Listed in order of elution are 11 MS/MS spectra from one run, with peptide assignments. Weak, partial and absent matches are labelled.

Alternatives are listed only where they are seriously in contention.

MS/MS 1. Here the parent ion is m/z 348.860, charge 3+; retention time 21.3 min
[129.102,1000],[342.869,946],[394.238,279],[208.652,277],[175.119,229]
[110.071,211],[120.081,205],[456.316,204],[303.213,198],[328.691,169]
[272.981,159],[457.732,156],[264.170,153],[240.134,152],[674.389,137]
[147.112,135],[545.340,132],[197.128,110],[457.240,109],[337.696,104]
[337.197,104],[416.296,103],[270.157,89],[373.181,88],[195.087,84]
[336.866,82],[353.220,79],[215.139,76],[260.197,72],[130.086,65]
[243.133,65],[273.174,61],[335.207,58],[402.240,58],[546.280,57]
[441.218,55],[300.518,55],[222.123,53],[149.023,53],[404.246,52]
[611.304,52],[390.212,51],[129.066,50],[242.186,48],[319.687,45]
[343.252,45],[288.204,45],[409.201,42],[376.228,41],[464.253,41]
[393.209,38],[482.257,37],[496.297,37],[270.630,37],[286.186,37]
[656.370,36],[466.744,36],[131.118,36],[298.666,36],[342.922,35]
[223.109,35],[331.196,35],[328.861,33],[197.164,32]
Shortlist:
#1 QELEELRK: firm, 99%
Chemical formula: C44H77N13O16 | Calculated monoisotopic mass: 1043.5611 Da | Share of listed intensity explained: 40% | Backbone bonds with an ion: 6 of 7 | Source protein: Gamma-tubulin complex component (Tubgcp2, A0A8C2LCP4) | Residues: 132-139
Annotated peaks:
m/z 129.102: y1-H2O
m/z 130.086: y1-NH3
m/z 147.112: y1
m/z 208.652: y3^2
m/z 264.170: y4-H2O^2
m/z 273.174: y4^2
m/z 286.186: y2-NH3
m/z 303.213: y2
m/z 328.691: y5-H2O^2
m/z 337.696: y5^2
m/z 394.238: y6^2
m/z 416.296: y3
m/z 441.218: b7-NH3^2
m/z 545.340: y4
m/z 656.370: y5-H2O
m/z 674.389: y5

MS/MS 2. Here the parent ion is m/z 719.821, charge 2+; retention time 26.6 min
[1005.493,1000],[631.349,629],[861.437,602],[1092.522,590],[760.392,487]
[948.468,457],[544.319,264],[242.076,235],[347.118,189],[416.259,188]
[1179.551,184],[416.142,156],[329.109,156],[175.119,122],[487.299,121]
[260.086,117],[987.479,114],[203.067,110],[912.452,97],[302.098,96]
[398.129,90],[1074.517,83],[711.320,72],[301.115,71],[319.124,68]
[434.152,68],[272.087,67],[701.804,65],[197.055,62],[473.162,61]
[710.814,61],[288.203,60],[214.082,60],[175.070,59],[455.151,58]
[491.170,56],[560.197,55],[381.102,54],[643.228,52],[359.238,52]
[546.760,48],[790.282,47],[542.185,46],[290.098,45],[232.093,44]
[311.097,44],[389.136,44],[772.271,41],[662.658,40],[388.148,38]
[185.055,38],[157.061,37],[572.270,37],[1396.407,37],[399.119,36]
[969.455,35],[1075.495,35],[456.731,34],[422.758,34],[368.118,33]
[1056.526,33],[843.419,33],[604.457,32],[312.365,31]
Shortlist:
#1 GSDSSGSTESGAGAIR: firm, 99%
Chemical formula: C54H91N19O27 | Calculated monoisotopic mass: 1437.6332 Da | Share of listed intensity explained: 84% | Backbone bonds with an ion: 13 of 15 | Source protein: ATPase inhibitor, mitochondrial (Atp5if1, G3H1Z3) | Residues: 26-41
Annotated peaks:
m/z 157.061: internal SS-H2O
m/z 175.070: internal SS
m/z 175.119: y1
m/z 185.055: internal SD-H2O
m/z 203.067: internal SD
m/z 232.093: a3
m/z 242.076: b3-H2O
m/z 260.086: b3
m/z 272.087: internal SDS-H2O
m/z 288.203: y2
m/z 290.098: internal SDS
m/z 319.124: a4
m/z 329.109: b4-H2O
m/z 347.118: b4
m/z 359.238: y3
m/z 416.142: b5-H2O
m/z 416.259: y4
m/z 434.152: b5
m/z 473.162: b6-H2O
m/z 487.299: y5
m/z 491.170: b6
m/z 544.319: y6
m/z 546.760: y12^2
m/z 560.197: b7-H2O
m/z 631.349: y7
m/z 710.814: precursor-H2O^2
m/z 711.320: precursor-H2O^2 13C
m/z 760.392: y8
m/z 790.282: b9-H2O
m/z 843.419: y9-H2O
m/z 861.437: y9
m/z 948.468: y10
m/z 987.479: y11-H2O
m/z 1005.493: y11
m/z 1074.517: y12-H2O
m/z 1075.495: y12-NH3
m/z 1092.522: y12
m/z 1179.551: y13

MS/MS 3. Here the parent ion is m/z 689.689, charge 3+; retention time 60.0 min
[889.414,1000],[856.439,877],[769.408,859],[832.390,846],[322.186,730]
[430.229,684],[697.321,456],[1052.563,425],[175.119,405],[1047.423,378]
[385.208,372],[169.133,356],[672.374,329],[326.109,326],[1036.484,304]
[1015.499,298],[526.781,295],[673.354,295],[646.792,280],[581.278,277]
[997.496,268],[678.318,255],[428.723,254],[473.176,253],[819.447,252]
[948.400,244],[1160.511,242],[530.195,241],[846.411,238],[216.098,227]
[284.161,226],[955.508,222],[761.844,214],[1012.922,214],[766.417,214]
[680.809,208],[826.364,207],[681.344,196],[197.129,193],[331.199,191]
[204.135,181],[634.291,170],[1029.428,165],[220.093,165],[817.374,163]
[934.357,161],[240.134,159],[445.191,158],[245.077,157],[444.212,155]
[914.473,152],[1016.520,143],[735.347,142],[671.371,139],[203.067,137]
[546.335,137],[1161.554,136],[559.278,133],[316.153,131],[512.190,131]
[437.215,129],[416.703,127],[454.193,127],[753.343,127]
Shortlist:
#1 EKLSQVN(deam)GGTPVSPIEPEGK: fair, 75%
#2 EKLSQ(deam)VNGGTPVSPIEPEGK: speculative, 5%
The doubt is over which residue is modified.
Annotated peaks, taking the likeliest candidate:
m/z 204.135: y2
m/z 216.098: internal GGT
m/z 240.134: b2-H2O
m/z 284.161: internal PVS
m/z 316.153: y3-NH3
m/z 385.208: y7^2
m/z 428.723: y8^2
m/z 430.229: y4
m/z 526.781: y10^2
m/z 559.278: y5
m/z 769.408: y7
m/z 856.439: y8
m/z 955.508: y9
m/z 997.496: b10-H2O
m/z 1015.499: b10
m/z 1052.563: y10

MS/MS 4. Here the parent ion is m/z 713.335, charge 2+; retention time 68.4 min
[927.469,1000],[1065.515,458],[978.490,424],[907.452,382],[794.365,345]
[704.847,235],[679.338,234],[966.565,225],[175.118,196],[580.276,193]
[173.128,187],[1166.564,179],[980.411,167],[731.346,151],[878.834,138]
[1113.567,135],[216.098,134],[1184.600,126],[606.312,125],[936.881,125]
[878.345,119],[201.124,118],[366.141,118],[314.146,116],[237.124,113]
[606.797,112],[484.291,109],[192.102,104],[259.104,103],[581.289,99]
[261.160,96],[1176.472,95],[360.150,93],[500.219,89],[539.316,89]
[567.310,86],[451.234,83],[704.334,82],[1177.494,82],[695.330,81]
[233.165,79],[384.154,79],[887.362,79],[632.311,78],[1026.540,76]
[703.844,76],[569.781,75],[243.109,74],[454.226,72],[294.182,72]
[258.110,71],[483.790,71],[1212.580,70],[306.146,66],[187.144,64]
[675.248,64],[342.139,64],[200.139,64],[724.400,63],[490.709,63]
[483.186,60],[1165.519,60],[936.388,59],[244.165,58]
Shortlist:
#1 SGNTSALDVEFER isolated at M+1: firm, 99%
Chemical formula: C59H93N17O24 | Calculated monoisotopic mass: 1423.6579 Da | Share of listed intensity explained: 33% | Backbone bonds with an ion: 9 of 12 | Source protein: Peroxisomal targeting signal 1 receptor (PEX5, Q920N5) | Residues: 265-277
Annotated peaks:
m/z 175.118: y1
m/z 259.104: b3
m/z 342.139: b4-H2O
m/z 360.150: b4
m/z 451.234: y3
m/z 454.226: y7^2
m/z 580.276: y4
m/z 679.338: y5
m/z 704.334: precursor-NH3^2
m/z 794.365: y6
m/z 907.452: y7
m/z 978.490: y8
m/z 1065.515: y9
m/z 1166.564: y10

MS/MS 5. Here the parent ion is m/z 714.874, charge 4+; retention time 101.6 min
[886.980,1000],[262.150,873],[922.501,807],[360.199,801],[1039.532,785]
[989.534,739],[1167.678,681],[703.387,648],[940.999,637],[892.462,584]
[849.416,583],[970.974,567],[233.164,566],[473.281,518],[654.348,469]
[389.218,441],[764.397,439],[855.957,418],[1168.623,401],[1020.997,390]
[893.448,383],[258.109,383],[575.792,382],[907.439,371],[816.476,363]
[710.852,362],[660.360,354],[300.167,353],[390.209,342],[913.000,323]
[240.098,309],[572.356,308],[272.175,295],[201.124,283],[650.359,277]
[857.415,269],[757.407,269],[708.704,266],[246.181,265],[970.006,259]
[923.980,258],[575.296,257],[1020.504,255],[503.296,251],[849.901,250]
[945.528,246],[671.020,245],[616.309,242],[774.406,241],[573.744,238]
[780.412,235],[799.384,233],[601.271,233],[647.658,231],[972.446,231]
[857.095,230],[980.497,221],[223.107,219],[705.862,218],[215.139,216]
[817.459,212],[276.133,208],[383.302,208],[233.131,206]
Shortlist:
#1 C(cam)LLDRVPEEEKETNVQVLMVLGAGR isolated at M+1: good, 90%
Chemical formula: C121H207N35O40S2 | Calculated monoisotopic mass: 2854.4681 Da | Share of listed intensity explained: 21% | Backbone bonds with an ion: 8 of 24
Annotated peaks:
m/z 360.199: y4
m/z 473.281: y5
m/z 572.356: y6
m/z 647.658: b16^3
m/z 703.387: y7
m/z 757.407: b6
m/z 816.476: y8
m/z 857.415: b14^2
m/z 970.974: b16^2
m/z 1020.504: b17^2
m/z 1020.997: b17^2 13C
m/z 1168.623: y21-H2O^2

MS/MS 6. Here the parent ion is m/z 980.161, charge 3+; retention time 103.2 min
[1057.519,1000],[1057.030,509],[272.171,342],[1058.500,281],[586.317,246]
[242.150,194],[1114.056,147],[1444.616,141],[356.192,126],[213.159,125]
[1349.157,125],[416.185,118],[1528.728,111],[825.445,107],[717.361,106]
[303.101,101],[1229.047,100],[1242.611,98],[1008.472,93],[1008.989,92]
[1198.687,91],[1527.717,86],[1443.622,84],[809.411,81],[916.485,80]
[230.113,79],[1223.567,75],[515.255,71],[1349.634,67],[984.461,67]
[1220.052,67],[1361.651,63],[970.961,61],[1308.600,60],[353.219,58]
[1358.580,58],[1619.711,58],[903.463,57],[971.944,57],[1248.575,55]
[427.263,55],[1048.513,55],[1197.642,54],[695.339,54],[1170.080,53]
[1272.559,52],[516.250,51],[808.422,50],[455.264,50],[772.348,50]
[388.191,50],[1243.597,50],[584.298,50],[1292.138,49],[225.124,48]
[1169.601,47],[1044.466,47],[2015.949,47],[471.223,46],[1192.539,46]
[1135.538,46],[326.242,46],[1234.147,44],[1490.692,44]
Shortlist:
#1 LQNVEQLPPDEIKELC(cam)Q(deam)SVMPAGVDK: good, 90%
Chemical formula: C126H208N32O44S2 | Calculated monoisotopic mass: 2937.4464 Da | Share of listed intensity explained: 41% | Backbone bonds with an ion: 11 of 25
Annotated peaks:
m/z 225.124: b2-NH3
m/z 242.150: b2
m/z 356.192: b3
m/z 455.264: b4
m/z 471.223: internal QNVE
m/z 584.298: b5
m/z 586.317: y6
m/z 695.339: b6-NH3
m/z 717.361: y7
m/z 808.422: b7-NH3
m/z 825.445: b7
m/z 903.463: y9
m/z 1008.989: y18^2
m/z 1048.513: y19-H2O^2
m/z 1057.519: y19^2
m/z 1114.056: y20^2
m/z 1192.539: y11
m/z 1242.611: y22^2
m/z 1292.138: y23^2
m/z 1349.157: y24^2

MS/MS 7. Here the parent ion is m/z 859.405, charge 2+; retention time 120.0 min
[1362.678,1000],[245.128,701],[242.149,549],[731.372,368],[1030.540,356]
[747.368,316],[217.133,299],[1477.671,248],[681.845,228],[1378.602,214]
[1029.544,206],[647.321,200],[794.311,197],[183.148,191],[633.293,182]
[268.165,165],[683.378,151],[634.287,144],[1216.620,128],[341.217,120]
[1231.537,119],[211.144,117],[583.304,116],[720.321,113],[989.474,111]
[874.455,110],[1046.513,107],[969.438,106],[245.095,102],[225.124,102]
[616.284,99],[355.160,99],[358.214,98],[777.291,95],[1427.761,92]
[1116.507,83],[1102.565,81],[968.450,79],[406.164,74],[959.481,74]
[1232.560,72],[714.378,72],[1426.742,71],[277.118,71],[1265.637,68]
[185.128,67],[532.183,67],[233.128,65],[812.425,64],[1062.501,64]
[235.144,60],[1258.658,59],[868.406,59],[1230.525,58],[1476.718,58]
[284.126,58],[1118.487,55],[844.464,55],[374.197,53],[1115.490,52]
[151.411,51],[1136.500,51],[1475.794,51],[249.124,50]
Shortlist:
#1 IQVFDFTFSPEEMK: good, 85%
Chemical formula: C80H116N16O24S | Calculated monoisotopic mass: 1716.8069 Da | Share of listed intensity explained: 13% | Backbone bonds with an ion: 7 of 13 | Source protein: Aldo-keto reductase family 1 member A1 (AKR1A1, O70473) | Residues: 273-286
Annotated peaks:
m/z 225.124: b2-NH3
m/z 242.149: b2
m/z 341.217: b3
m/z 633.293: y5
m/z 720.321: y6
m/z 968.450: y8
m/z 1115.490: y9
m/z 1230.525: y10

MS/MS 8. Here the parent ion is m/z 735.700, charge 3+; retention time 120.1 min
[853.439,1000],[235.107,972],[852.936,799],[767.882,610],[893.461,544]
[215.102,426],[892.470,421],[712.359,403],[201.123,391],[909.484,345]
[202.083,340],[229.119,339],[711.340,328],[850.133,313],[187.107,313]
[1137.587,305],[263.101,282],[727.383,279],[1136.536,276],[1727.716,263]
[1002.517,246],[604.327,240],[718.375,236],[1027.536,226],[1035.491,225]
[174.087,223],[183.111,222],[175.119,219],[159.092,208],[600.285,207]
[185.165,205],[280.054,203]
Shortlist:
#1 NSGELGLLGDLTHDAIFNYR: good, 90%
Chemical formula: C97H149N27O32 | Calculated monoisotopic mass: 2204.0862 Da | Share of listed intensity explained: 40% | Backbone bonds with an ion: 8 of 19 | Source protein: Friend virus susceptibility protein 1 (C6H19orf48, G3I4S4) | Residues: 56-75
Annotated peaks:
m/z 174.087: a2
m/z 175.119: y1
m/z 202.083: b2
m/z 711.340: y12^2
m/z 767.882: y13^2
m/z 852.936: y15^2
m/z 853.439: y15^2 13C
m/z 909.484: y16^2
m/z 1002.517: y18^2
m/z 1035.491: y8
m/z 1136.536: y9

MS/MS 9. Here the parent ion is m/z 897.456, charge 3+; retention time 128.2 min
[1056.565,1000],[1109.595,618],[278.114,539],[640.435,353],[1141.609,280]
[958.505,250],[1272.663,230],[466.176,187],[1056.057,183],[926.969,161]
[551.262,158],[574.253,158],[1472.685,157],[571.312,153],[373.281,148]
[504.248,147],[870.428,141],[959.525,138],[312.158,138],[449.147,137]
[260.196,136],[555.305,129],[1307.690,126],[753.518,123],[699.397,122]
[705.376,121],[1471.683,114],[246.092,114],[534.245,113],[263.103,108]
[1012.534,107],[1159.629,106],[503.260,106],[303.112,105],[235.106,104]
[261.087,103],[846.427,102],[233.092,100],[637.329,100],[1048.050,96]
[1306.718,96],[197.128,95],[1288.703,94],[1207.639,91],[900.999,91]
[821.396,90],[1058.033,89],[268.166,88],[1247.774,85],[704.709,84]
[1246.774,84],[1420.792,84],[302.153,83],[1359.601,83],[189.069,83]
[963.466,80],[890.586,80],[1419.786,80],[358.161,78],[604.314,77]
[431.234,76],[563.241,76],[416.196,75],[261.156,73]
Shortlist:
#1 YNMGLPVDFDQ(deam)YNELHLPAVILK: tentative, 60%
#2 YNMGLPVDFDQYN(deam)ELHLPAVILK: speculative, 30%
#3 YNMGLPVDFDQYNELHLPAVILK isolated at M+1: speculative, 5%
Source protein: Rho GTPase-activating protein 1 (Arhgap1, G3GYJ1) | Residues: 297-319
Annotated peaks, taking the likeliest candidate:
m/z 260.196: y2
m/z 261.087: b2-NH3
m/z 268.166: internal GLP
m/z 278.114: b2
m/z 302.153: internal MGL
m/z 303.112: internal NMG
m/z 312.158: internal PVD
m/z 373.281: y3
m/z 416.196: internal NMGL
m/z 449.147: b4-NH3
m/z 466.176: b4
m/z 574.253: internal PVDFD
m/z 640.435: y6
m/z 753.518: y7
m/z 890.586: y8
m/z 958.505: y16^2
m/z 1048.050: y18-NH3^2
m/z 1056.565: y18^2
m/z 1141.609: y20^2
m/z 1246.774: y11
m/z 1247.774: y11 13C

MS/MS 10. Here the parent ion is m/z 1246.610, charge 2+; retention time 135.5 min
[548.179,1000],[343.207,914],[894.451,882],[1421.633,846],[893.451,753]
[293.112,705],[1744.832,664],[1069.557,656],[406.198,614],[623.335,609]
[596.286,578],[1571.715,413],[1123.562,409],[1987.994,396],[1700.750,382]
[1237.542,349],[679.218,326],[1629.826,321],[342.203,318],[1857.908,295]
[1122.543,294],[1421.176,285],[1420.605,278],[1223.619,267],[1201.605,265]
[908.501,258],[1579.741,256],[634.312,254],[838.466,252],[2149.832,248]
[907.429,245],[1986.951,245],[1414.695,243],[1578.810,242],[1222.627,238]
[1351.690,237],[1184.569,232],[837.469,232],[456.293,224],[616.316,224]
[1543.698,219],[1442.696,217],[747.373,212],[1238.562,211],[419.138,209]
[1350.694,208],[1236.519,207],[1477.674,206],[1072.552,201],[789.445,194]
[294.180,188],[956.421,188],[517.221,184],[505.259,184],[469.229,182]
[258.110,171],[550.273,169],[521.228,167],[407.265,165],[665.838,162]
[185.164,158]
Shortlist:
#1 YELVELDSQDVEYATISELFK isolated at M+1: firm, 99%
Chemical formula: C113H171N23O40 | Calculated monoisotopic mass: 2490.2054 Da | Share of listed intensity explained: 27% | Backbone bonds with an ion: 12 of 20 | Source protein: Zinc finger CCCH type, antiviral 1 (Zc3hav1, G3HH79) | Residues: 811-831
Annotated peaks:
m/z 293.112: b2
m/z 294.180: y2
m/z 342.203: internal ELV
m/z 406.198: b3
m/z 407.265: y3
m/z 505.259: b4
m/z 623.335: y5
m/z 634.312: b5
m/z 837.469: y7
m/z 838.466: y7 13C
m/z 908.501: y8
m/z 1414.695: y12
m/z 1629.826: y14
m/z 1744.832: y15
m/z 1857.908: y16
m/z 1986.951: y17

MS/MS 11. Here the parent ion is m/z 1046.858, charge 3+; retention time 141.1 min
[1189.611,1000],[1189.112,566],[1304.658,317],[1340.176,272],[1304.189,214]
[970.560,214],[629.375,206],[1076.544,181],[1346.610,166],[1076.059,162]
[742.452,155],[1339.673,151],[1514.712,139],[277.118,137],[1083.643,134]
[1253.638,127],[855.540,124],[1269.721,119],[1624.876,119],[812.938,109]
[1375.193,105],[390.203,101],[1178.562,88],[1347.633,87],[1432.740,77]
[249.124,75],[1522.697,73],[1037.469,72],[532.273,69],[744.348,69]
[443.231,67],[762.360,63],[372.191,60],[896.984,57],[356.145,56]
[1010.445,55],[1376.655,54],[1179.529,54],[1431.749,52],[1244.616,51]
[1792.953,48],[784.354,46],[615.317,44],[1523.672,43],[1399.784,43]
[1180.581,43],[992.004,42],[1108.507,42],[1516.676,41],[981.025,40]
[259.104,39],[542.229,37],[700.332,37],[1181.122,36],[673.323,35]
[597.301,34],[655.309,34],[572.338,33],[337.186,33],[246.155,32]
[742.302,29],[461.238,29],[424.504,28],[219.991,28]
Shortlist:
#1 EFLAATEPEPAPAPAPEEWLDILGNGLLR and a sodium ion in place of a proton (+21.982 Da), position not fixed by the fragments: good, 90%
Source protein: peptidylprolyl isomerase (Fkbp8, G3H495) | Residues: 67-95
Annotated peaks:
m/z 249.124: a2
m/z 259.104: b2-H2O
m/z 277.118: b2
m/z 337.186: internal PAPA
m/z 356.145: internal PEE
m/z 372.191: b3-H2O
m/z 390.203: b3
m/z 443.231: b4-H2O
m/z 461.238: b4
m/z 532.273: b5
m/z 615.317: b6-H2O
m/z 629.375: y6
m/z 655.309: internal PEEWL
m/z 742.452: y7
m/z 744.348: b7-H2O
m/z 762.360: b7
m/z 812.938: y14^2
m/z 855.540: y8
m/z 896.984: y16^2
m/z 970.560: y9
m/z 981.025: y18^2
m/z 1010.445: b9
m/z 1083.643: y10
m/z 1180.581: y22-NH3^2
m/z 1189.112: y22^2
m/z 1189.611: y22^2 13C
m/z 1244.616: y23-H2O^2
m/z 1253.638: y23^2
m/z 1269.721: y11
m/z 1339.673: y25^2
m/z 1340.176: y25^2 13C
m/z 1346.610: b13
m/z 1375.193: y26^2
m/z 1431.749: y27^2
m/z 1514.712: b15
m/z 1624.876: y14
m/z 1792.953: y16

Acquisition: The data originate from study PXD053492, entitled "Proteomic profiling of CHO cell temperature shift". Origin (species): Cricetulus griseus. The sample: strain: CHO-K1 (monoclonal antibody producing); material: cells; medium: SFM-II; treatment: temperature shift to 31 °C. The peptides come from proteins digested with trypsin. Spectra were recorded on Orbitrap Eclipse using HCD fragmentation.